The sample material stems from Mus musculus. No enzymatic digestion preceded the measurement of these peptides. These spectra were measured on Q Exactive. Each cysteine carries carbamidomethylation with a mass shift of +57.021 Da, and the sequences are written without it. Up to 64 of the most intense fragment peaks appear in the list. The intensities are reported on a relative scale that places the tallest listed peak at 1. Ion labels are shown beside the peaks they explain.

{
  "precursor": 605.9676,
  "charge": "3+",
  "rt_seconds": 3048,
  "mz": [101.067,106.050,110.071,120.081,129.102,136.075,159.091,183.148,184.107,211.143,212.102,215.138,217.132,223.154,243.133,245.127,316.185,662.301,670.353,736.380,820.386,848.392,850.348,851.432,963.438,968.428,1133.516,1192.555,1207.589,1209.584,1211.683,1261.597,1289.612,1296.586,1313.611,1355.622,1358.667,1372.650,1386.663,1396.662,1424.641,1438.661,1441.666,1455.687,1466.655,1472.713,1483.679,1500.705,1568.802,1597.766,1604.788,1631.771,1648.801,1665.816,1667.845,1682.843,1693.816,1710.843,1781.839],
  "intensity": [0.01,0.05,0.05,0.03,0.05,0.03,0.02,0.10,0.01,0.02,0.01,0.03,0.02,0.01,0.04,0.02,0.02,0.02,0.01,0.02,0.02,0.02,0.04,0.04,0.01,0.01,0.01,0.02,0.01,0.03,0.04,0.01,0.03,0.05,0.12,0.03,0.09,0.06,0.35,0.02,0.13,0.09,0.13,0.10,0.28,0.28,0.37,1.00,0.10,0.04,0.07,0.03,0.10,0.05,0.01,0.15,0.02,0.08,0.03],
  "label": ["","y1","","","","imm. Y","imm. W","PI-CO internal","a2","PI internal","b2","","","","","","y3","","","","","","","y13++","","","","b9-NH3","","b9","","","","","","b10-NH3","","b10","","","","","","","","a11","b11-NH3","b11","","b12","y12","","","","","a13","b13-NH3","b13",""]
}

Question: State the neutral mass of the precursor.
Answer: 1814.881 Da, where the mass equals 3 times (m/z − 1.00728).

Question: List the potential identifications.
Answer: NPSRPWWERYQPIS
Conf.: 0.99

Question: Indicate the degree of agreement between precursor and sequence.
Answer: Calc. m/z 605.9690, error -2.4 ppm.

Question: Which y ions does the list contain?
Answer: y1, y3, y12 and y13.

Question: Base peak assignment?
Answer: m/z: 1500.705 | Ion: b11 | Description: the first 11 residues (NPSRPWWERYQ), charge 1+

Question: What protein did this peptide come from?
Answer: Pancreatic alpha-amylase 2a5 (Amy2a5, P00688), residues 68 to 81 (other genes whose proteins hold it: 3).